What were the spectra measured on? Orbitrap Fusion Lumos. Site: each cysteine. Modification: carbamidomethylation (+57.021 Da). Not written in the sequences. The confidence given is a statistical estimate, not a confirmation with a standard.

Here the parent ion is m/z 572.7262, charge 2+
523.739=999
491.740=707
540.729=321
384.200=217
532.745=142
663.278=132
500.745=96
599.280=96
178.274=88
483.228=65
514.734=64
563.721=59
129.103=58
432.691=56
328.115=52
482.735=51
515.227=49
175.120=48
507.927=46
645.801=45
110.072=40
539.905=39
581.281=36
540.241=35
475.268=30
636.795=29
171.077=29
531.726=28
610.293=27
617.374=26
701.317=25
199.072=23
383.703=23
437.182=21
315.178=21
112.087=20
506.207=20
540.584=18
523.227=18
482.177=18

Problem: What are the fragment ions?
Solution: 437.182 -> y3 | 663.278 -> y5 | 315.178 -> b3 | 482.177 -> b4 | 432.691 -> b7(2+) | 506.207 -> b8(2+) | 599.280 -> y5-64 | 384.200 -> b4-98 | 610.293 -> b6-98 | 383.703 -> b7-98(2+) | 523.739 -> precursor-98(2+) | 540.729 -> precursor-64(2+) | 563.721 -> precursor-18(2+) | 112.087 -> imm(R-17)

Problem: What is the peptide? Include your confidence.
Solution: RSAS[+79.9663]PERM[+15.9949]D (probable, 95%)

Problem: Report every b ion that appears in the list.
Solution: b3, b4, b7 and b8.

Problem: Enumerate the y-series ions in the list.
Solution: y3 and y5.

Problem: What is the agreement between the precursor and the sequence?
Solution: The calculated value is m/z 572.7263, and the resulting error is -0.1 ppm.

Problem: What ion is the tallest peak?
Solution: m/z 523.739, ion precursor-98(2+), the whole peptide after loss of phosphoric acid.